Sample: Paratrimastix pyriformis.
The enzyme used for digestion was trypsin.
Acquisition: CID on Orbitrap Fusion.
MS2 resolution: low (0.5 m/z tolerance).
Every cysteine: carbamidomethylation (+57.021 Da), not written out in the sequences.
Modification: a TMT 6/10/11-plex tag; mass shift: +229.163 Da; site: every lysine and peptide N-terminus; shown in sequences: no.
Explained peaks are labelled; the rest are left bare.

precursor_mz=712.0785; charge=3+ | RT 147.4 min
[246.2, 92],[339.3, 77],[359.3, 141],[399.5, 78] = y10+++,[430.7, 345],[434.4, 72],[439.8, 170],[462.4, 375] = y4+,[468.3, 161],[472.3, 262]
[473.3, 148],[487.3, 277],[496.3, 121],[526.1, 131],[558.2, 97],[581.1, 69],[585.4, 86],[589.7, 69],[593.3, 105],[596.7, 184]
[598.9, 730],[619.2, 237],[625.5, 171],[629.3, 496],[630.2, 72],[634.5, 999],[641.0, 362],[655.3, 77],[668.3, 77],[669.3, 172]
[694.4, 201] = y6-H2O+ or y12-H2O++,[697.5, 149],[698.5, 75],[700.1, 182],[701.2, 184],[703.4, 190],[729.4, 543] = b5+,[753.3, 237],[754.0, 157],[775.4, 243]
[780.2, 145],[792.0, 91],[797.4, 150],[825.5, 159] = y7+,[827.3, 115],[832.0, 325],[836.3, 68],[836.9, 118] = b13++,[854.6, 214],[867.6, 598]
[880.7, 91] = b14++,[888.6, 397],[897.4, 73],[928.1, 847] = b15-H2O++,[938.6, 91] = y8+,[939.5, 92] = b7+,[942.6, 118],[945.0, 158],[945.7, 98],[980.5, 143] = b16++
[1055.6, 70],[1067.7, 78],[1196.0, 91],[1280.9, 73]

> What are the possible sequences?
SIPAMPLQELILHSISR, 99%

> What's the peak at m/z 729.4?
m/z 729.4, ion b5+, the first 5 residues (SIPAM), charge 1+.

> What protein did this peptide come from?
CDT1 Geminin-binding domain-containing protein (PAPYR_1409, A0ABQ8USV4), residues 22 to 38.

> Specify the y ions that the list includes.
y4, y7, y8 and y10.

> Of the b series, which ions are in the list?
b5, b7, b13, b14 and b16.